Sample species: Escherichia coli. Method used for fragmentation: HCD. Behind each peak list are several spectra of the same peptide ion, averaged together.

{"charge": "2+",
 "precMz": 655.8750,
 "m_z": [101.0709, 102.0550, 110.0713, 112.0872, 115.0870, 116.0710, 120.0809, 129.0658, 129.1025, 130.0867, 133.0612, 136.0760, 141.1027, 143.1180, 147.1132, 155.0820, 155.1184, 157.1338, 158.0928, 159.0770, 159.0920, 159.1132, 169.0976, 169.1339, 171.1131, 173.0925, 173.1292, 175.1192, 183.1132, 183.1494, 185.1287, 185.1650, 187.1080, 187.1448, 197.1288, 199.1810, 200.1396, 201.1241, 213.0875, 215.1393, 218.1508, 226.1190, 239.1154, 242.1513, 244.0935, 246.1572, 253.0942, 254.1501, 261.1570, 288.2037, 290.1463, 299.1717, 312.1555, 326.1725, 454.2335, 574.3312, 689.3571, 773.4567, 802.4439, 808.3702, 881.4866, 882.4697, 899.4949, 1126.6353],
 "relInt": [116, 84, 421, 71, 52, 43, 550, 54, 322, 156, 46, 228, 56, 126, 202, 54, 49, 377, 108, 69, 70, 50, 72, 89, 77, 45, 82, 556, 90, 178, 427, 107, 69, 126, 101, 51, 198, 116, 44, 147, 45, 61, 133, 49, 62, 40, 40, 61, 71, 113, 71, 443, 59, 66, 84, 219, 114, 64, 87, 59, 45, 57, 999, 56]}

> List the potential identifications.
ALNIPLDQLSAR
Estimated probability: 99%

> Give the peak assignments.
mz,ion
101.07,Imm-Q
112.09,Imm-R-NH3
157.13,a(2)+
158.09,y(1)-NH3+
175.12,y(1)+
185.13,b(2)+
246.16,y(2)+
299.17,b(3)+
326.17,int. PLD
454.23,int. PLDQ
574.33,y(5)+
689.36,y(6)+
802.44,y(7)+
881.49,y(8)-H2O+
882.47,y(8)-NH3+
899.49,y(8)+

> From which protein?
Peptidoglycan D,D-transpeptidase FtsI (ftsI, P0AD68), residues 116 to 127.

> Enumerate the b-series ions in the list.
b2 and b3.

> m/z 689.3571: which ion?
The peak at m/z 689.3571 is y(6)+: the last 6 residues (DQLSAR), charge 1+.